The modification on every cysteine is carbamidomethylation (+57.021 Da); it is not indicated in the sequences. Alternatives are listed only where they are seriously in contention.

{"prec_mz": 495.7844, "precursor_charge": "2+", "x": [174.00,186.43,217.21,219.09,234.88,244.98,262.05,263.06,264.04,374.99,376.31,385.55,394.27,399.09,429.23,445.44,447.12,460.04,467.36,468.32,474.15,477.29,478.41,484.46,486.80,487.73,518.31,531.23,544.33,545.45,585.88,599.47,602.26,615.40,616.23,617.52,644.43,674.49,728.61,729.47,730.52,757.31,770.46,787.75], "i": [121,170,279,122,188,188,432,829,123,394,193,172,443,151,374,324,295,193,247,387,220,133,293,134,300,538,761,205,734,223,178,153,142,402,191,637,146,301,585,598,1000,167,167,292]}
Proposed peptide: FDLAVQLGK - 0.99
PTMs: none; Theoretical neutral mass: 989.5546 Da; Error: -0.3 ppm; Matched intensity: 32%; Precursor neutral mass: 989.554 Da
Marked peaks:
m/z 445.44: y4+
m/z 544.33: y5+
m/z 615.40: y6+
m/z 728.61: y7+
m/z 263.06: b2+
m/z 376.31: b3+
m/z 447.12: b4+
m/z 674.49: b6+
m/z 770.46: b7-NH3+
m/z 486.80: parent-H2O++
m/z 545.45: y5+ isotope
m/z 616.23: y6+ isotope

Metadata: The sample originates from Oryza sativa. Recorded for this sample: material: undifferentiated cultured cells; extract: tryptic digest. Proteins were digested with trypsin. Measurements were performed with LTQ Orbitrap as the instrument. Fragment m/z values are accurate only to about 0.5.